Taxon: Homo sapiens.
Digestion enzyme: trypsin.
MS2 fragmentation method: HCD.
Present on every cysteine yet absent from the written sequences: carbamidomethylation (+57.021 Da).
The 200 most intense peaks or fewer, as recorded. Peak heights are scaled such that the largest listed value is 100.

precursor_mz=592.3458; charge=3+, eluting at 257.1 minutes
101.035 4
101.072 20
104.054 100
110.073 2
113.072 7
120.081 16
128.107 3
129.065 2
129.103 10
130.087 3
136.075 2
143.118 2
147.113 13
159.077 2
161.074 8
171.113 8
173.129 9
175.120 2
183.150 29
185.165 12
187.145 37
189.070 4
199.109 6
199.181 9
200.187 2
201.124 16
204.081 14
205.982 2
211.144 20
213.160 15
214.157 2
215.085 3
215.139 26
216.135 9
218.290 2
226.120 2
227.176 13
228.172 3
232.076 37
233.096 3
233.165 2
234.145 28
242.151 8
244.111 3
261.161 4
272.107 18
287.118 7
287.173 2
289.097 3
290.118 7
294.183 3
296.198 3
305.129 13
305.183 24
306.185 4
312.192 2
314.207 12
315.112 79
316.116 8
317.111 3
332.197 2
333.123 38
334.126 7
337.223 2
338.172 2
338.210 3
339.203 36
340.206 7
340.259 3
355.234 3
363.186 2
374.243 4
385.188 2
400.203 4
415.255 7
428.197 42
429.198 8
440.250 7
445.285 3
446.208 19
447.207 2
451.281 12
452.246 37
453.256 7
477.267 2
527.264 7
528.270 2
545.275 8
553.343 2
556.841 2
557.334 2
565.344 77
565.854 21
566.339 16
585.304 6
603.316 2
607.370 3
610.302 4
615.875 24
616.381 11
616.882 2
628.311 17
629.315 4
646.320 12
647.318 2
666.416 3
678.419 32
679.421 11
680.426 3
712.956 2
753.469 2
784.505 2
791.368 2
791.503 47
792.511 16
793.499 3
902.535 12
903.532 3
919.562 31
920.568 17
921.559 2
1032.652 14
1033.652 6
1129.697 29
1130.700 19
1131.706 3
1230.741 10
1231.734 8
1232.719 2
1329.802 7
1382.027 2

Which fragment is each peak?
147.11 y1+ +K
234.15 y2+ +S
305.18 y3+ +A
452.25 y4+ +F
678.42 y6+ +LL
791.50 y7+ +L
919.56 y8+ +Q
1032.65 y9+ +L
1129.70 y10+ +P
1230.74 y11+ +T
615.88 y11++
1329.80 y12+ +V
101.04 b1+ +(carb)-G
232.08 b2+ +M
333.12 b3+ +T
446.21 b4+ +L
545.28 b5+ +V
646.32 b6+ +T
129.10 y1-H2O+
130.09 y1-NH3+
216.14 y2-H2O+
287.17 y3-H2O+
902.54 y8-NH3+
451.28 y8-H2O++
556.84 y10-NH3++
607.37 y11-NH3++
712.96 y13-H2O++
315.11 b3-H2O+
428.20 b4-H2O+
527.26 b5-H2O+
628.31 b6-H2O+
204.08 a2+
305.13 a3+
159.08 int(AS)
171.11 int(TP-CO)
173.13 int(VT-CO)
183.15 int(PL-CO)
185.17 int(LV-CO)
187.15 int(TL-CO)
199.11 int(TP)
199.18 int(LL-CO)
201.12 int(VT)
211.14 int(PL)
213.16 int(LV)
214.16 int(LQ-CO)
215.09 int(MT-H2O)
215.14 int(TL)
227.18 int(LL)
233.10 int(MT)
233.17 int(LF-CO)
242.15 int(LQ)
261.16 int(LF)
294.18 int(TPL-H2O)
296.20 int(TLV-H2O)
312.19 int(TPL)
314.21 int(TLV)
332.20 int(LFA)
339.20 int(PLQ)
340.26 int(LLL)
355.23 int(LQL)
374.24 int(LLF)
415.26 int(TLVT)
440.25 int(TPLQ)
101.07 Imm-Q
104.05 Imm-M
120.08 Imm-F
200.19 int(LL-CO) isotope
306.19 y3+ isotope
316.12 b3-H2O+ isotope
334.13 b3+ isotope
340.21 int(PLQ) isotope
429.20 b4-H2O+ isotope
447.21 b4+ isotope
528.27 b5-H2O+ isotope
616.38 y11++ isotope
616.88 y11++ 2nd isotope
629.32 b6-H2O+ isotope
647.32 b6+ isotope
679.42 y6+ isotope
680.43 y6+ 2nd isotope
792.51 y7+ isotope
903.53 y8-NH3+ isotope
920.57 y8+ isotope
1033.65 y9+ isotope
1130.70 y10+ isotope
1131.71 y10+ 2nd isotope
1231.73 y11+ isotope

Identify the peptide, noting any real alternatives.
(carb)-GMTLVTPLQLLLFASK
Confidence: 0.99

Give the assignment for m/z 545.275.
The peak at m/z 545.275 belongs to b5+, i.e. the first 5 residues (GMTLV), charge 1+.